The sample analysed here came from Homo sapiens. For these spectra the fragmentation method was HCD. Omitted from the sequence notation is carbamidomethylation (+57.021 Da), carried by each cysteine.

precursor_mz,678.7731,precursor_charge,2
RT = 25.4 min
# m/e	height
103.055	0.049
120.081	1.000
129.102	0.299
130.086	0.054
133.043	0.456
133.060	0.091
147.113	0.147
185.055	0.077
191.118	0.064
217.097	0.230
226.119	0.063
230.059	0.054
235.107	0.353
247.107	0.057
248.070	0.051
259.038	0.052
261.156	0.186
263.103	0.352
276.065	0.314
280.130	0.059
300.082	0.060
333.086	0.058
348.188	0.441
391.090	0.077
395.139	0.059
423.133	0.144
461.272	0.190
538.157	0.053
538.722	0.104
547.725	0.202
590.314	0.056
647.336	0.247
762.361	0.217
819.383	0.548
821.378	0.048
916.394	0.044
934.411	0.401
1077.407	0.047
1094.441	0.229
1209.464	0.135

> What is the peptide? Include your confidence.
* FDCDGN(deam)GELSNK 99%

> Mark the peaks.
| m/z | ion |
|---|---|
| 120.081 | immonium F |
| 129.102 | y1-H2O |
| 130.086 | y1-NH3 |
| 133.043 | immonium C(cam) |
| 147.113 | y1 |
| 235.107 | a2 |
| 248.070 | internal DC-CO |
| 261.156 | y2 |
| 263.103 | b2 |
| 276.065 | internal DC |
| 333.086 | internal CDG |
| 348.188 | y3 |
| 391.090 | internal DCD |
| 395.139 | a3 |
| 423.133 | b3 |
| 461.272 | y4 |
| 538.157 | b4 |
| 538.722 | y10-H2O²⁺ |
| 547.725 | y10²⁺ |
| 590.314 | y5 |
| 647.336 | y6 |
| 762.361 | y7 |
| 819.383 | y8 |
| 916.394 | y9-H2O |
| 934.411 | y9 |
| 1077.407 | y10-NH3 |
| 1094.441 | y10 |
| 1209.464 | y11 |

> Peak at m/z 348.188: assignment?
The ion at m/z 348.188 is y3, corresponding to the last 3 residues (SNK), charge 1+.